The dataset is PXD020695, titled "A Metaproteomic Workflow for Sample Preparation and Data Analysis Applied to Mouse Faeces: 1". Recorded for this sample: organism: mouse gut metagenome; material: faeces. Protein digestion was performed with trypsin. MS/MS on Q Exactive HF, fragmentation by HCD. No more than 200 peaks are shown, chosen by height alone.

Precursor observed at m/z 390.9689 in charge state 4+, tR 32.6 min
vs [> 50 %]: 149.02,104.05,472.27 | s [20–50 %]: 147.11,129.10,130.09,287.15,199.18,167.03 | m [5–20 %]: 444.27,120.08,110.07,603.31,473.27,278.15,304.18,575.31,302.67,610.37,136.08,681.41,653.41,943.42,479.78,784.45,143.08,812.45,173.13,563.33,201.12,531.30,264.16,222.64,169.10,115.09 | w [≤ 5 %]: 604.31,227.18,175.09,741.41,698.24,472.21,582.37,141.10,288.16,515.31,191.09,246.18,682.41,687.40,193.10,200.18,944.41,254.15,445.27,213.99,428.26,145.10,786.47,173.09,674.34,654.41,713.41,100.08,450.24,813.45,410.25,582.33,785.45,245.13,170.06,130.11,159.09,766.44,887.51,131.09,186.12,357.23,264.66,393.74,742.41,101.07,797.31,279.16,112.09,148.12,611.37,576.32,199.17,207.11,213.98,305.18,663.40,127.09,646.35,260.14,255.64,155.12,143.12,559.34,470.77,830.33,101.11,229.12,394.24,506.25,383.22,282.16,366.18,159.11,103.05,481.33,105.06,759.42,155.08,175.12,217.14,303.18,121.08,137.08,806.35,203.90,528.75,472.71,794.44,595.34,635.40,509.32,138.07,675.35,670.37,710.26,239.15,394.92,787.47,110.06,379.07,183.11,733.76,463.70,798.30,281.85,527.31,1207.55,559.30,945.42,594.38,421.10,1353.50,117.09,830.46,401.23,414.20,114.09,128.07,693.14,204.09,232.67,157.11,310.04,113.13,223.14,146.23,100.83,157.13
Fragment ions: 147.11 y1 +K | 278.15 y2 +M | 531.30 y5 +PGV | 687.40 y6 +R | 786.47 y7 +V | 393.74 y7(2+) | 887.51 y8 +T | 479.78 y9(2+) +A | 304.18 b2 +FR | 401.23 b3 +P | 472.27 b4 +A | 603.31 b5 +M | 674.34 b6 +A | 129.10 y1-18 | 130.09 y1-17 | 260.14 y2-18 | 670.37 y6-17 | 470.77 y9-18(2+) | 287.15 b2-17 | 383.22 b3-18 | 444.27 a4 | 575.31 a5 | 646.35 a6 | 254.15 internal-PGV | 357.23 internal-TVR | 410.25 internal-VRPG | 428.26 internal-ATVR | 101.11 Imm-K | 104.05 Imm-M | 112.09 Imm-R-17 | 120.08 Imm-F | 105.06 Imm-M+i | 121.08 Imm-F+i | 130.11 y1-18+i | 131.09 y1-17+i | 148.12 y1+i | 279.16 y2+i | 288.16 b2-17+i | 305.18 b2+i | 394.24 y7(2+)+i | 445.27 a4+i | 473.27 b4+i | 576.32 a5+i | 604.31 b5+i | 675.35 b6+i | 787.47 y7+i
Possible sequences: {"FRPAMATVRPGVMK": "confident, 99%"}
Elemental formula: C69H117N21O16S2; Monoisotopic mass: 1559.8429 Da; Mass error: +2.3 ppm; Intensity explained: 50%; Bond coverage: 10 of 13